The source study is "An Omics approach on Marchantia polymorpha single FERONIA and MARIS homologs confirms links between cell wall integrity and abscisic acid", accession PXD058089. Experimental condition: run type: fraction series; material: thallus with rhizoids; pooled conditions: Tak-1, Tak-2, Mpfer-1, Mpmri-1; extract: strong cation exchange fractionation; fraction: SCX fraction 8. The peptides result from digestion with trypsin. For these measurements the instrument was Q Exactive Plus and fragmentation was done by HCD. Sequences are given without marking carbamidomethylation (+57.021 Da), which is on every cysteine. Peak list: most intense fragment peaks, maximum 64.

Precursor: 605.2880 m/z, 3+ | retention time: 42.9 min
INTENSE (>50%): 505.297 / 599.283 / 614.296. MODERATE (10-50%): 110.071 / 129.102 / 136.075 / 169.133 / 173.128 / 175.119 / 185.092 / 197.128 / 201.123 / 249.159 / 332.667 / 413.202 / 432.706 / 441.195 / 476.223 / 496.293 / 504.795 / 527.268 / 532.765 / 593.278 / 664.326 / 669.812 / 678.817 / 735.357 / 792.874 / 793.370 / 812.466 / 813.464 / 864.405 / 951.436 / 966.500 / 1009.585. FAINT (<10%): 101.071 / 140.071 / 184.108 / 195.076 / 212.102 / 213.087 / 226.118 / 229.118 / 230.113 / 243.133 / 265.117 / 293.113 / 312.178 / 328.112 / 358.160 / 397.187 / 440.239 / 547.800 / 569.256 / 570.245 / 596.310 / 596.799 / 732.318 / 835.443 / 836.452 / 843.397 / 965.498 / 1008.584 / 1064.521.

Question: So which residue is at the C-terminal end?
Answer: Arginine, i.e. R.

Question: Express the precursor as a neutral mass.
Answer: The m/z less the proton mass (1.00728), all multiplied by 3, is 1812.842 Da.

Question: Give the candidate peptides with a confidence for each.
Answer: QTDLEYLSAEHSQHR (0.99)

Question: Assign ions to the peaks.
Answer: 175.119 is y1, 312.178 is y2, 440.239 is y3, 527.268 is y4, 664.326 is y5, 332.667 is y5^2, 793.370 is y6, 397.187 is y6^2, 864.405 is y7, 432.706 is y7^2, 951.436 is y8, 476.223 is y8^2, 1064.521 is y9, 532.765 is y9^2, 614.296 is y10^2, 678.817 is y11^2, 735.357 is y12^2, 792.874 is y13^2, 843.397 is y14^2, 230.113 is b2, 669.812 is y11-H2O^2, 212.102 is b2-H2O, 213.087 is b2-NH3, 328.112 is b3-NH3, 441.195 is b4-NH3, 569.256 is b5-H2O, 570.245 is b5-NH3, 732.318 is b6-H2O, 101.071 is a1, 599.283 is parent-H2O^3, 173.128 is LS-CO internal, 201.123 is LS internal, 229.118 is DL internal, 243.133 is LE internal, 265.117 is EY-CO internal, 293.113 is EY internal, 358.160 is DLE internal, 110.071 is imm. H, 136.075 is imm. Y

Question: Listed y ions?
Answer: y1, y2, y3, y4, y5, y6, y7, y8, y9, y10, y11, y12, y13 and y14.

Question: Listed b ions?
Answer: b2.

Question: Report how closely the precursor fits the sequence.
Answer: The mass error is +1.7 ppm, as the calculated m/z is 605.2870.

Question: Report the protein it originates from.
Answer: protein-serine/threonine phosphatase (Mp_4g00910, A0AAF6B506), residues 108 to 122 (not unique: other genes encoding it, 1).